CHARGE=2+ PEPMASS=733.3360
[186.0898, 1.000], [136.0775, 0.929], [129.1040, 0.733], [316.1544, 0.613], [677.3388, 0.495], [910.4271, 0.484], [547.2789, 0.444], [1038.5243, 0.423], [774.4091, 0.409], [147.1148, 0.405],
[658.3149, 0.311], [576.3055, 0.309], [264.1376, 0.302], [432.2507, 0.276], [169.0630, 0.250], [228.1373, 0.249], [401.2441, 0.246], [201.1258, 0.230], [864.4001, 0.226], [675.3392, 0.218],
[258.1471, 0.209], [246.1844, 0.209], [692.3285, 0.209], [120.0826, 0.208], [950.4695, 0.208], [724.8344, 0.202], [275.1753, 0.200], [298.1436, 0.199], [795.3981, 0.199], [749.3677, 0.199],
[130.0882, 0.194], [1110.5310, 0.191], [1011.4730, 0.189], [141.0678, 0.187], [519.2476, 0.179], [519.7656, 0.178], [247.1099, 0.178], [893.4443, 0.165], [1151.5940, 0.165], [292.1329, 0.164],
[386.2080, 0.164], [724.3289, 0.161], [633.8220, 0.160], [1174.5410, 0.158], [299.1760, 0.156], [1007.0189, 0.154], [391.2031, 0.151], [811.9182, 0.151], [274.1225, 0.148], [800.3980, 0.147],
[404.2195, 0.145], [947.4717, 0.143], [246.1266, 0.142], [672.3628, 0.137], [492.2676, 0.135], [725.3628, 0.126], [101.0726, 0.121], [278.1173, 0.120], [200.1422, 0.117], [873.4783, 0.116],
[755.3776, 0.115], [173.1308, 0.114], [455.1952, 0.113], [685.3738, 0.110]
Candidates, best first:
- QYYFDEQGLM[+15.9949]R	0.99
Modifications: oxidation on M10
Chemical formula: C65H92N16O21S
Theoretical neutral mass: 1464.6344 Da
Error: +15.7 ppm
Share of listed intensity explained: 25%
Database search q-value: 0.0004
Neutral mass: 1464.657 Da
Ions assigned:
immonium Y: 136.0775
a2: 264.1376
y7: 864.4001
immonium F: 120.0826
precursor-H2O²⁺ iso1: 724.8344
y6: 749.3677
y9-CH4SO: 1110.5310
y8: 1011.4730
b2: 292.1329
precursor-H2O²⁺: 724.3289
y9: 1174.5410
b2-H2O: 274.1225
y7-CH4SO: 800.3980
y8-CH4SO: 947.4717
y4: 492.2676
a1: 101.0726
b3: 455.1952
y6-CH4SO: 685.3738
Probably co-isolated: ISDIKDYLDEQK (2+), giving y1 147.1148, b2 201.1258, y2 275.1753, b3 316.1544, y3 404.2195, y4 519.2476, b6 672.3628, y6 795.3981, y7 910.4271, y8 1038.5243

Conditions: Digestion of the proteins employed trypsin. The peptide ions were fragmented by HCD; the mass spectrometer was Q Exactive HF-X.